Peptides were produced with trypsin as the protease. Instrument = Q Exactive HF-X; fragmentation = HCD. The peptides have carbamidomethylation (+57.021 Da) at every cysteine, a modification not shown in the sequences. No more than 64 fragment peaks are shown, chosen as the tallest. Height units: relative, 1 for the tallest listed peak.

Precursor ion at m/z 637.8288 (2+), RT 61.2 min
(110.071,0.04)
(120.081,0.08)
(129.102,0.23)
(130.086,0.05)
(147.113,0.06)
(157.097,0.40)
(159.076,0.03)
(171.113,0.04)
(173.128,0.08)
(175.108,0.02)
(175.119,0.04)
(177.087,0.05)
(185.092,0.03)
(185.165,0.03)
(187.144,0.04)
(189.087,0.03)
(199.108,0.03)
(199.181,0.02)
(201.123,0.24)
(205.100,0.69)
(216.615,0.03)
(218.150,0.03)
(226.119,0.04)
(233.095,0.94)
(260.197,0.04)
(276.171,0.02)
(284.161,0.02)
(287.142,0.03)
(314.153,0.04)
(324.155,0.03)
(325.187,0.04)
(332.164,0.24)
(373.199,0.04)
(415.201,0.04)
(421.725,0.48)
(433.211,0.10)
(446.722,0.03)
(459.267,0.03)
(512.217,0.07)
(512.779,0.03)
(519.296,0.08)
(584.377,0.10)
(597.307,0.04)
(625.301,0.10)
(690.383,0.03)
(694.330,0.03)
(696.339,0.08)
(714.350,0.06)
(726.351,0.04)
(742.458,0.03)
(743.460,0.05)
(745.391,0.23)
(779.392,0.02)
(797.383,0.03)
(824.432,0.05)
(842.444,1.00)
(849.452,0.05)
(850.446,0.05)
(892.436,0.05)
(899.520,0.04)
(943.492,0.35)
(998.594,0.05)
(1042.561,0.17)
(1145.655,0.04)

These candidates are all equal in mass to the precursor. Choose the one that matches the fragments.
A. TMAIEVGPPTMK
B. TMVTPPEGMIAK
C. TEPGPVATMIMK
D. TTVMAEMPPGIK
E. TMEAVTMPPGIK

B fits best. Count of matched b and y ions: 3 for A, 12 for B, 1 for C, 5 for D and 4 for E.

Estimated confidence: almost certain, 99%
Peaks accounted for: y1-H2O (129.10), y1-NH3 (130.09), y1 (147.11), internal-TP-CO (171.11), internal-TP (199.11), y2-NH3 (201.12), a2 (205.10), y2 (218.15), b2 (233.10), b3-H2O (314.15), internal-PPE (324.16), b3 (332.16), y7^2+ (373.20), b4-H2O (415.20), y8^2+ (421.73), b4 (433.21), internal-PPEGM (512.22), y10-H2O^2+ (512.78), y5 (519.30), internal-PPEGMI (625.30), y7 (745.39), y8-H2O (824.43), y8 (842.44), y9 (943.49), y10 (1042.56)
Likely co-fragmented peptide: KFVESVPQVLK, charge 2, m/z 637.38; its peaks: y2 (260.20), b2 (276.17), y5 (584.38), b6 (690.38), y8 (899.52), y9 (998.59), y10 (1145.66)